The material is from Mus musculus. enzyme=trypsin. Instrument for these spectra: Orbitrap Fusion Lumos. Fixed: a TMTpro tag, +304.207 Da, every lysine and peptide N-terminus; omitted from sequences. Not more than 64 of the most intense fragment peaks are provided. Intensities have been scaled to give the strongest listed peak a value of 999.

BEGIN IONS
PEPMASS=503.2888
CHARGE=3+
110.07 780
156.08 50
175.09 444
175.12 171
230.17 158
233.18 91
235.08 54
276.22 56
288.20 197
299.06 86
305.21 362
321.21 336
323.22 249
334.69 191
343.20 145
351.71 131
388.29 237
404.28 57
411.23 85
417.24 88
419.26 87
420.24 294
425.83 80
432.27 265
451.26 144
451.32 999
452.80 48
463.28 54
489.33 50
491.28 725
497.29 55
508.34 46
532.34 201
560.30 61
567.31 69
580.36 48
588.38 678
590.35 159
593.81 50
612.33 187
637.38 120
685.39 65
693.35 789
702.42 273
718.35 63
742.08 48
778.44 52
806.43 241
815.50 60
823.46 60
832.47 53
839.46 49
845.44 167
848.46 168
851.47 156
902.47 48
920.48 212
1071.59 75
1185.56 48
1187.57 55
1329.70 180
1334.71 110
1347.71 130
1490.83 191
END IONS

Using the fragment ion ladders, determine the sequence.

The 3+ precursor ion, m/z 503.2888, has neutral mass 1506.845 Da.

We read the y series from the C-terminus, starting from water plus a proton (19.018):
y1 451.32: +432.30 = K(+304.21)
y2 588.38: +137.06 = H
y3 702.42: +114.04 = N
y4 815.50: +113.08 = L/I
Last y -> MH+ (whole peptide): 692.35 = a stretch that the mass alone does not identify

b series, read from the N-terminus, beginning at a proton (1.007):
b1 420.24: +419.23 = D with the terminal +304.21
b2 491.28: +71.04 = A
b? 693.35: +202.07 = a gap consistent with A + M, or C + V, or D + S
b? 806.43: +113.08 = L/I
b? 920.48: +114.05 = N
The whole peptide (MH+ - H2O) lies 569.36 above the last b ion, matching a gap consistent with H + K(+304.21)

These steps get as far as DA[202.07]LNHK, leaving the gaps open. L is written for L/I.

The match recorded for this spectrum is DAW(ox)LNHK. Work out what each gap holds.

202.07 Da is W(ox), whose residues add up to 202.074.
Calculated mass 1506.844 Da; observed 1506.845 Da.

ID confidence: highly likely, 90%
Peak annotations: 451.32 y1 +K | 588.38 y2 +H | 702.42 y3 +N | 351.71 y3 2+ | 815.50 y4 +L | 420.24 b1 +D | 491.28 b2 +A | 693.35 b3 +W(ox) | 806.43 b4 +L | 920.48 b5 +N | 685.39 y3-NH3 | 343.20 y3-NH3 2+ | 1071.59 y6-NH3 | 902.47 b5-H2O | 463.28 a2 | 778.44 a4 | 497.29 prec-H2O 3+ | 110.07 immonium H | 305.21 intact tag